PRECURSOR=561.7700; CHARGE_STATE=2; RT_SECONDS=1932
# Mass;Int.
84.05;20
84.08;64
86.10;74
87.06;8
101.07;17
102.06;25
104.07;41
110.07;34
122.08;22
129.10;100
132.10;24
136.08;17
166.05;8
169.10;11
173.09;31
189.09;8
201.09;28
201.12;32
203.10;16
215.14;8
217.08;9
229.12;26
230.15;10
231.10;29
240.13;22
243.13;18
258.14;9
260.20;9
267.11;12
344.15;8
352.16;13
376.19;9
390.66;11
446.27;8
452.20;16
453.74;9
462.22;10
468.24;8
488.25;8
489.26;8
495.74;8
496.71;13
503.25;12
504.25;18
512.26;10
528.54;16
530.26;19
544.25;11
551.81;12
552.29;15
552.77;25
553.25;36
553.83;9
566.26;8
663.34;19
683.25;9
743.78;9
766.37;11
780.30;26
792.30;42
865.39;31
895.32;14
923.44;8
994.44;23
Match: KESDGFHRF [90%]
Precursor error: +0.0 ppm
Bond coverage: 3 of 8
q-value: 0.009
From protein: Procollagen-lysine,2-oxoglutarate 5-dioxygenase 2 (PLOD2, O00469)
Precursor neutral mass: 1121.525 Da
Ions assigned: immonium E-H2O at 84.05; immonium K-NH3 at 84.08; immonium E at 102.06; immonium H at 110.07; a2 at 230.15; b2-H2O at 240.13; b2 at 258.14; parent-H2O++ at 552.77; parent-NH3++ at 553.25; y5 at 663.34; y7 at 865.39; y8 at 994.44

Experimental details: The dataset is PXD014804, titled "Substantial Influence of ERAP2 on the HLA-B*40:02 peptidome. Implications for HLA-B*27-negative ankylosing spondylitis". This one is from Homo sapiens. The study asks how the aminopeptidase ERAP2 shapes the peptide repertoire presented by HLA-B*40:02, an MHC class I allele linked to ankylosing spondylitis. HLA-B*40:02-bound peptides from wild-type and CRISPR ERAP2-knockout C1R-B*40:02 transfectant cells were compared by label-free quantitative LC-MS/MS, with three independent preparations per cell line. Sample conditions: strain: HMy2.C1R transfected with HLA-B*40:02; material: B lymphoblastoid cells; extract: HLA class I-bound peptides (W6/32 immunoaffinity, acid elution). No protease was added before measurement. Setup: Q Exactive, HCD.